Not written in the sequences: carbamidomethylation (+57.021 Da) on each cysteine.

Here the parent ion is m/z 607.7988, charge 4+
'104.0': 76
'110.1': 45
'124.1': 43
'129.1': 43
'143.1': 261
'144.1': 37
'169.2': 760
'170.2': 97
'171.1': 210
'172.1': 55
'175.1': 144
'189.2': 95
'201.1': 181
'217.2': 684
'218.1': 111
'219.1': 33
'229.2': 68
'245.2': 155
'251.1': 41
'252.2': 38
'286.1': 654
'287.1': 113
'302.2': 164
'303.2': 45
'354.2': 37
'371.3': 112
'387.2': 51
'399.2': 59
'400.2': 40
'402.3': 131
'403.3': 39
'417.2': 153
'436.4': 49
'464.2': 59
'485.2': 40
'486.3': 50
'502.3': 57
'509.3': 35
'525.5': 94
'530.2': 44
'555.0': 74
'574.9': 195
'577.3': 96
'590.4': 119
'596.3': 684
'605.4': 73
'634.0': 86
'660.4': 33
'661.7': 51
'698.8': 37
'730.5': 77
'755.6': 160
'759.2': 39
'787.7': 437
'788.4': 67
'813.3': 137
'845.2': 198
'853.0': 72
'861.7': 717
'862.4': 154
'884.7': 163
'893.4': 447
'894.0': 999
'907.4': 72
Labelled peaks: 175.1: y(1) +R | 402.3: y(3) +VK | 486.3: y(8)^2 | 555.0: y(9)^2 +H | 605.4: y(10)^2 +T | 730.5: y(12)^2 +HL | 787.7: y(14)^2 +GG | 525.5: y(14)^3 | 845.2: y(15)^2 +D | 893.4: y(16)^2 +P | 596.3: y(16)^3 | 634.0: y(17)^3 +L | 245.2: b(2) +IM | 302.2: b(3) +G | 530.2: b(5) +LD | 217.2: a(2) | 104.0: immonium M | 110.1: immonium H | 403.3: y(3) isotope
Proposed peptide: IMGLDLPDGGHLTHGYM[+15.9949]SDVKR (confidence 0.98)
Formula: C104H166N30O33S2; Monoisotopic mass: 2427.1675 Da; Precursor mass error: -0.6 ppm; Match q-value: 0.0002

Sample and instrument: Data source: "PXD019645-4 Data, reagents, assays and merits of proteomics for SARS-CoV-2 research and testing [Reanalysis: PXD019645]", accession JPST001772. Enzymatic digestion was performed using trypsin. Instrument for these spectra: Orbitrap Fusion Lumos. Expect fragment mass errors of up to 0.5 m/z.